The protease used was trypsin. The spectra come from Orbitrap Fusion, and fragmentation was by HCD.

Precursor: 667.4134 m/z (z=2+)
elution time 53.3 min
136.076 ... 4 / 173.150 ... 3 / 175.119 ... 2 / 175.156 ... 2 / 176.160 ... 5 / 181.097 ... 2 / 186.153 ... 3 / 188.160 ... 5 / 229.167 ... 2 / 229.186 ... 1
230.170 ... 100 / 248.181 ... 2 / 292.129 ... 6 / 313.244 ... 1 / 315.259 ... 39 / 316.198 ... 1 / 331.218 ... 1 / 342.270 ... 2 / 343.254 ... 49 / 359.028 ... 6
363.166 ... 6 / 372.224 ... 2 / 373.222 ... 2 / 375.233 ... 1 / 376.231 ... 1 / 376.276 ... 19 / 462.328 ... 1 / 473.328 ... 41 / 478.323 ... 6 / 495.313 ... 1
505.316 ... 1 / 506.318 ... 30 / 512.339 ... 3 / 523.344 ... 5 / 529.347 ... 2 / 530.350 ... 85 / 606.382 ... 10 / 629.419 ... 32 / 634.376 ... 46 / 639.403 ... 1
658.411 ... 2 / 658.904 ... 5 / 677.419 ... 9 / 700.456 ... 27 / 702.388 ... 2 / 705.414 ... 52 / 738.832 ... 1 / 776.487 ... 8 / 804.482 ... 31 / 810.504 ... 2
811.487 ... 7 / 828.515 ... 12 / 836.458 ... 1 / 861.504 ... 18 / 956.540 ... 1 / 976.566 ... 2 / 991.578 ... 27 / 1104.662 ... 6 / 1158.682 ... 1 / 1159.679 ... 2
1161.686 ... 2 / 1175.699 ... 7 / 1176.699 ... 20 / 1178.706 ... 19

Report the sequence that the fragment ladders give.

The precursor has m/z 667.4134 and charge 2+, which gives a neutral mass of 1332.812 Da.

y series (read from the C-terminus; start 19.018, water plus a proton):
y1 376.276: +357.258 = K(+229.16)
y2 473.328: +97.052 = P
y3 530.350: +57.022 = G
y4 629.419: +99.069 = V
y5 700.456: +71.037 = A
y6 828.515: +128.059 = Q
y7 991.578: +163.063 = Y
What is left from the last y ion to MH+: 342.24 = L/I with the terminal +229.16

b series from the N-terminal end, starting value H+ (1.007):
b1 343.254: +342.247 = L/I with the terminal +229.16
b2 506.318: +163.064 = Y
b3 634.376: +128.058 = Q
b4 705.414: +71.038 = A
b5 804.482: +99.068 = V
b6 861.504: +57.022 = G
From the last b ion to the whole peptide (MH+ - H2O): 454.30 = a gap that could be K(+229.16) + P

The match is the peptide [+229.1629]-IYQAVGPK[+229.1629]. Its calculated mass is 1332.817 Da. The ladders do not distinguish L from I.

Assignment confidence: very strong, 99%
Fragment matches:
ion	m/z
cleaved tag	230.170
y3	530.350
b4	705.414
b1	343.254
b3	634.376
y2	473.328
a1	315.259
y4	629.419
b5	804.482
b2	506.318
y7	991.578
y5	700.456
y1	376.276
b6	861.504
y6	828.515
a3	606.382
a4	677.419
a5	776.487
y6-NH3	811.487
int YQ	292.129
int YQA	363.166
a2	478.323
precursor-NH3²⁺	658.904
Y immonium	136.076
y3-H2O	512.339
precursor-H2O²⁺	658.411